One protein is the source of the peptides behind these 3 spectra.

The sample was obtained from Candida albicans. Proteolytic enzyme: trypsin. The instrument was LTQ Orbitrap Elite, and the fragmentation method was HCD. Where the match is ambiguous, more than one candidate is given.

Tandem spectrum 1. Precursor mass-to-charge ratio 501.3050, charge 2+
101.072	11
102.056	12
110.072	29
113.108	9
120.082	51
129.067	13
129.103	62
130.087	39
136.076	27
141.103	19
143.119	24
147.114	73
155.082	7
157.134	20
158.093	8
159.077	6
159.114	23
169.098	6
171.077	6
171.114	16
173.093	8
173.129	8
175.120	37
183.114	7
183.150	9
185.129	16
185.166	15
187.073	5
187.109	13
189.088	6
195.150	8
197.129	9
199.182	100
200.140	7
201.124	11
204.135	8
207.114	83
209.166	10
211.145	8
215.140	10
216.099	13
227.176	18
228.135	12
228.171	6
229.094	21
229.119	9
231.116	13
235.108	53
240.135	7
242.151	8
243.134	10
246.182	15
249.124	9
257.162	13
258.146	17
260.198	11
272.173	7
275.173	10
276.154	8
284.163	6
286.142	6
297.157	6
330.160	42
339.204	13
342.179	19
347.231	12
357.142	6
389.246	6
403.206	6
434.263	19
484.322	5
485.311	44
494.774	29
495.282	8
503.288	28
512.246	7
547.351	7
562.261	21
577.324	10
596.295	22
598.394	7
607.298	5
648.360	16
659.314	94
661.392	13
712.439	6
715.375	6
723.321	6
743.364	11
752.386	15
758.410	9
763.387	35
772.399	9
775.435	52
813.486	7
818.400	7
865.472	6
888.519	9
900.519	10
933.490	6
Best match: LINNLSTVK, 0.99
Peaks accounted for: 129.103: y1-18, 130.087: y1-17, 147.114: y1, 199.182: a2, 209.166: b2-18, 227.176: b2, 228.171: y2-18, 246.182: y2, 342.179: internal INN, 347.231: y3, 434.263: y4, 547.351: y5, 661.392: y6, 758.410: y7-17, 775.435: y7, 888.519: y8

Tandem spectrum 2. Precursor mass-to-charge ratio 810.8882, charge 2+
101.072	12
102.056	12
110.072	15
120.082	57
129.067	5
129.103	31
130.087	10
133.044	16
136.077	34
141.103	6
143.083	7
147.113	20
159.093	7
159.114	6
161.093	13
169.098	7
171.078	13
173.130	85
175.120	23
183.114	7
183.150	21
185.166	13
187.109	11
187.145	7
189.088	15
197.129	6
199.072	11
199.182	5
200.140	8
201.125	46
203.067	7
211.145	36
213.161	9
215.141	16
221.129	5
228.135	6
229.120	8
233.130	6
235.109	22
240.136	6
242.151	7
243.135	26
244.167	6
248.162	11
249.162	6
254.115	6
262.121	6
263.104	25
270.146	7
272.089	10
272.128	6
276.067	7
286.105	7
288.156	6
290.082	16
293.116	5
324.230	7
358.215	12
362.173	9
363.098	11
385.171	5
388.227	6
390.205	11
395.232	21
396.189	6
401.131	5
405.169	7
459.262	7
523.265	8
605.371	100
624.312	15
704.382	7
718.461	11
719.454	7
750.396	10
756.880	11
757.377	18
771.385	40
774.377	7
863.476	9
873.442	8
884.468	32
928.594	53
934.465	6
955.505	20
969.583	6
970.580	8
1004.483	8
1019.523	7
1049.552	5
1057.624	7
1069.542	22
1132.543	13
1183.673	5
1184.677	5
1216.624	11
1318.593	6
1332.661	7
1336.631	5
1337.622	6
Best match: TSTDFNAIFTSFNR, 0.99
Peaks accounted for: 120.082: immonium F, 161.093: a2, 171.078: b2-18, 175.120: y1, 189.088: b2, 272.128: b3-18, 523.265: y4, 624.312: y5, 771.385: y6, 884.468: y7, 955.505: y8, 1069.542: y9, 1216.624: y10
Likely co-fragmented peptide: SLSDC[+57.0215]EPIIPLFTK (2+, m/z 810.42): 147.113: y1, 201.125: b2, 248.162: y2, 288.156: b3, 395.232: y3, 605.371: y5, 928.594: y8

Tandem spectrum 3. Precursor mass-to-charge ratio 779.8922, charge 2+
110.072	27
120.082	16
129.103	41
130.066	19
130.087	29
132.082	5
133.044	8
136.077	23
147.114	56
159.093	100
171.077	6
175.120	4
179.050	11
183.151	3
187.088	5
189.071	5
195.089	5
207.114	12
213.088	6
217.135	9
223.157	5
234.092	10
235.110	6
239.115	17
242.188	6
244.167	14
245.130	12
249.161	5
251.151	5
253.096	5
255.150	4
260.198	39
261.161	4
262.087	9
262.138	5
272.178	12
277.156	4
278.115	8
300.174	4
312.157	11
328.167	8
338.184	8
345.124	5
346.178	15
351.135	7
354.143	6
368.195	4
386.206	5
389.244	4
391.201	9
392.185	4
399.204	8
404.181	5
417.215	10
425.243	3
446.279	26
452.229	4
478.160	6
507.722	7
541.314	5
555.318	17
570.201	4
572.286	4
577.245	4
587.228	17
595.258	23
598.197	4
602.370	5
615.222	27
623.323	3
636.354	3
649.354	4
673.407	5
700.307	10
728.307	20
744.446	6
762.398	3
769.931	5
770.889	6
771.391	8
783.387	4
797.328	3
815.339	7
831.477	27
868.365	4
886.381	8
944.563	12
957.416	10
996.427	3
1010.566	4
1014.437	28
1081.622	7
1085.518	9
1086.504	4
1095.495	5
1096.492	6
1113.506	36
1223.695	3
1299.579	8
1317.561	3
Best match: C[+57.0215]TTDHISAAGVWLK, 0.99
Peaks accounted for: 110.072: immonium H, 129.103: y1-18, 130.087: y1-17, 133.044: a1, 147.114: y1, 159.093: immonium W, 223.157: internal HI-28, 234.092: a2, 242.188: y2-18, 251.151: internal HI, 253.096: internal DH, 260.198: y2, 262.087: b2, 272.178: internal WL-28, 300.174: internal WL, 338.184: internal HIS, 345.124: b3-18, 354.143: internal TDH, 446.279: y3, 478.160: b4, 507.722: b10^2+, 541.314: y10^2+, 587.228: a5, 602.370: y5, 615.222: b5, 649.354: y12^2+, 673.407: y6, 728.307: b6, 744.446: y7, 770.889: p-18^2+, 771.391: p-18^2+ isotope, 797.328: b7-18, 815.339: b7, 831.477: y8, 868.365: b8-18, 886.381: b8, 944.563: y9, 957.416: b9, 996.427: b10-18, 1014.437: b10, 1081.622: y10, 1085.518: a11, 1095.495: b11-18, 1096.492: b11-18 isotope, 1113.506: b11, 1299.579: b12

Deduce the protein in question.
Aconitate hydratase, mitochondrial (ACO2, A0A1D8PT27).

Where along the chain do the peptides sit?
LINNLSTVK (40-48), TSTDFNAIFTSFNR (465-478), CTTDHISAAGVWLK (597-610).

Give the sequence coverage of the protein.
Sequence coverage is 5% (37 of 791 residues).